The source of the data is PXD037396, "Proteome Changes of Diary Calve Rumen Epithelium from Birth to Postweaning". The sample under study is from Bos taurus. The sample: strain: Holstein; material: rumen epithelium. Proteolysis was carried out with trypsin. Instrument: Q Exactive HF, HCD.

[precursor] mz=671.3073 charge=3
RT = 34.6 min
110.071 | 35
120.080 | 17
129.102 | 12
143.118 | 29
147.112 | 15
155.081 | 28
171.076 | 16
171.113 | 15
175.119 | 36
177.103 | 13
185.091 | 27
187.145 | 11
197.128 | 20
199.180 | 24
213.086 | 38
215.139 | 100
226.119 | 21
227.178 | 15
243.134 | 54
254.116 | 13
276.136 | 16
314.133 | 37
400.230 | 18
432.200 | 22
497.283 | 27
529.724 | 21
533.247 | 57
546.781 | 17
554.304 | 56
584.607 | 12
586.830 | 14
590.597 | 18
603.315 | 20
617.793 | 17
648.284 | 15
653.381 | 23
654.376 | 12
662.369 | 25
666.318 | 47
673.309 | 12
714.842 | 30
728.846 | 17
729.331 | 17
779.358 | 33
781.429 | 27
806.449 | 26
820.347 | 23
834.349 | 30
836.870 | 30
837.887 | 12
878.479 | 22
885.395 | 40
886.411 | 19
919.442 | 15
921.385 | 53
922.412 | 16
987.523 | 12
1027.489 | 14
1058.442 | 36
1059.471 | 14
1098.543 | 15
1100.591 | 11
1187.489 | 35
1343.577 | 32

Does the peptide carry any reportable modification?
Yep: carbamidomethylation on C16.

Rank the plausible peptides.
1. IEPDTLGVEHSWDTPC[+57.0215]R, probability 99%

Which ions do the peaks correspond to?
  175.119 y1
  432.200 y3
  533.247 y4
  834.349 y6
  921.385 y7
  1058.442 y8
  529.724 y8^2+
  1187.489 y9
  1343.577 y11
  779.358 y13^2+
  836.870 y14^2+
  885.395 y15^2+
  590.597 y15^3+
  243.134 b2
  215.139 a2
  143.118 LG-CO internal
  171.113 LG internal
  185.091 PD-CO internal
  213.086 PD internal
  314.133 PDT internal
  110.071 Imm-H